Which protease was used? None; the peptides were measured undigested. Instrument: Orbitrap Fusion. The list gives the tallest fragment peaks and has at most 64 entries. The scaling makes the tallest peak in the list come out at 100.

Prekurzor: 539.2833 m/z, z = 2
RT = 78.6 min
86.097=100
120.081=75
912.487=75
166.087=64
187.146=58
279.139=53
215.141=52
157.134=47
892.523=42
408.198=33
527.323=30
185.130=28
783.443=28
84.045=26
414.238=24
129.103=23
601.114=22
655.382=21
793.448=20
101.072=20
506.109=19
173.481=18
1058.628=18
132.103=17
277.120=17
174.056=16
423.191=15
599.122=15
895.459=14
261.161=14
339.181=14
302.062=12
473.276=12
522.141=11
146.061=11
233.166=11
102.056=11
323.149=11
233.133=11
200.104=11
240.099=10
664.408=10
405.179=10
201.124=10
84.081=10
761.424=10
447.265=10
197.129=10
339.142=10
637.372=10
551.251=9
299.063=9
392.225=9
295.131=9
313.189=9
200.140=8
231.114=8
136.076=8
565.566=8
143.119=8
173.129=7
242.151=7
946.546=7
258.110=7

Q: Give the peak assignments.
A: y1+ +F 166.087; y2+ +E 295.131; y3+ +Q 423.191; y4+ +Q 551.251; b2+ +TL 215.141; b4+ +AQ 414.238; b5+ +L 527.323; b6+ +Q 655.382; b7+ +Q 783.443; b8+ +E 912.487; y2-H2O+ 277.120; y3-H2O+ 405.179; b2-H2O+ 197.129; b6-H2O+ 637.372; b8-NH3+ 895.459; a2+ 187.146; LA-CO internal 157.134; LA internal 185.130; AQ internal 200.104; QE-H2O internal 240.099; QL internal 242.151; QE internal 258.110; LAQ internal 313.189; immonium E-H2O 84.045; immonium L/I 86.097; immonium Q 101.072; immonium E 102.056; immonium F 120.081

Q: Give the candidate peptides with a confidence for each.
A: TLAQLQQEF
Confidence: confident

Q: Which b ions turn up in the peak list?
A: b2, b4, b5, b6, b7 and b8.

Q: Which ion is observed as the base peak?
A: mz=86.097; ion=immonium L/I; description=the immonium ion of leucine or isoleucine

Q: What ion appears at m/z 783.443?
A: m/z 783.443 is identified as b7+, representing the first 7 residues (TLAQLQQ), charge 1+.